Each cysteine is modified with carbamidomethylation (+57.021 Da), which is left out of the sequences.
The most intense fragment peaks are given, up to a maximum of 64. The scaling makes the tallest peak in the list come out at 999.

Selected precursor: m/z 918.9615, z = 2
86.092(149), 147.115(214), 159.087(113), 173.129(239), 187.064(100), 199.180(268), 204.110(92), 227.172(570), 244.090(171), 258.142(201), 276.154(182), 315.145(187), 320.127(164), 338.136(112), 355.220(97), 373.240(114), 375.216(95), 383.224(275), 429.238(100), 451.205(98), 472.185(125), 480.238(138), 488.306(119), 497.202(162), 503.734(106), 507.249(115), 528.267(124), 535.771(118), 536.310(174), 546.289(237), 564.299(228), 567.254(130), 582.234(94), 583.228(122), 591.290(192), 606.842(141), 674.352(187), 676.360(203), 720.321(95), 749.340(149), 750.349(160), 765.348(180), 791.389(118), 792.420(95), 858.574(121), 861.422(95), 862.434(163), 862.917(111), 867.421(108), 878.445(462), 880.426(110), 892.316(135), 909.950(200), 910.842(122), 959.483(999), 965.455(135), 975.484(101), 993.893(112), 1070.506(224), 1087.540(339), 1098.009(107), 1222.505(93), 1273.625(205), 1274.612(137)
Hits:
  LLSSYWQPGEGMLVEK | 99%
PTMs: none | Molecular formula: C84H129N19O25S | Theoretical neutral mass: 1835.9128 Da | Intensity explained: 55% | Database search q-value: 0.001 | Protein match: DUF5808 domain-containing protein (HFX_1985, I3R618) | Protein positions: 25-40 | Protein's organism: Haloferax mediterranei | Neutral mass: 1835.908 Da | Stretches of unproven order: S3-Y5, G9-E10, G11-M12, L13-V14
Fragment assignments: y1 = 147.115, y2 = 276.154, y4 = 488.306, y6 = 676.360, y8 = 862.434, y9 = 959.483, y9++ = 480.238, y10 = 1087.540, y11 = 1273.625, b2 = 227.172, b5 = 564.299, b7 = 878.445, b8 = 975.484, y2-H2O = 258.142, y10-NH3 = 1070.506, y10-NH3++ = 535.771, b4-H2O = 383.224, b5-H2O = 546.289, b7-NH3 = 861.422, a2 = 199.180, parent-H2O++ = 909.950, int. GEG = 244.090, int. WQ = 315.145, int. SSY = 338.136, int. PGEGM = 472.185

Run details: Source species: Haloferax mediterranei ATCC 33500. Sample details: strain: R-4 (ATCC 33500); material: membrane fraction (detergent micelles); genotype: wild type; treatment: anaerobic with 50 mM nitrate (denitrifying); time: 6 days anaerobic incubation; medium: 20% salt water with 0.5% yeast extract; extract: Triton X-100 solubilised membrane proteins; method: reversed-phase peptide LC, positive ESI QTOF, Auto MS/MS. Peptides were produced with trypsin as the protease. Fragmentation technique: CID.